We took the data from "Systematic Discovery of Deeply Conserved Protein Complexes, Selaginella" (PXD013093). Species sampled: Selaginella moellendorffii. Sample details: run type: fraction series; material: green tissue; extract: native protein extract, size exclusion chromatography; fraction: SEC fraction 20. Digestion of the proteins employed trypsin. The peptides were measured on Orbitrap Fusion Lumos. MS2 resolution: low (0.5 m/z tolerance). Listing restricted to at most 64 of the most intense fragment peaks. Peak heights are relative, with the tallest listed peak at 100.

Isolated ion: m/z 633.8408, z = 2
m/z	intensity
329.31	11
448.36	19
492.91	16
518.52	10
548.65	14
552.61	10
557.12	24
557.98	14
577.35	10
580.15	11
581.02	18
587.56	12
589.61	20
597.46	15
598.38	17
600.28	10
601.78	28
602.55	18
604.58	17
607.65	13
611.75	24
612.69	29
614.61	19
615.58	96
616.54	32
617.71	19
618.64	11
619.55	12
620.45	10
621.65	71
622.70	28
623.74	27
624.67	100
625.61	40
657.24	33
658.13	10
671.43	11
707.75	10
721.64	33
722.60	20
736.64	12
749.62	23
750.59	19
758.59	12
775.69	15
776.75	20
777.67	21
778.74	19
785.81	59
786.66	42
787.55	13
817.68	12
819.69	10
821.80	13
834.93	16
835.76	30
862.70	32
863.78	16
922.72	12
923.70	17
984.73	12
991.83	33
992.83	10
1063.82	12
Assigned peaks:
- y7+, 749.62
- y8+ +I, 862.70
- y9+ +E, 991.83
- b4+, 518.52
- b5+ +A, 589.61
- b7+ +EV, 817.68
- b9+ +FV, 1063.82
- p-H2O++, 624.67
- y8+ isotope, 863.78
- y9+ isotope, 992.83
Best match: M(+15.99)KEIAEVFVGK (0.98)
Theoretical neutral mass: 1265.6690 Da
Mass error: -1.5 ppm
Bonds covered: 6 of 10
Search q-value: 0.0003
Observed mass: 1265.667 Da
Order not fixed by the main ion series: M1-K2, E6-V7, F8-V9, G10-K11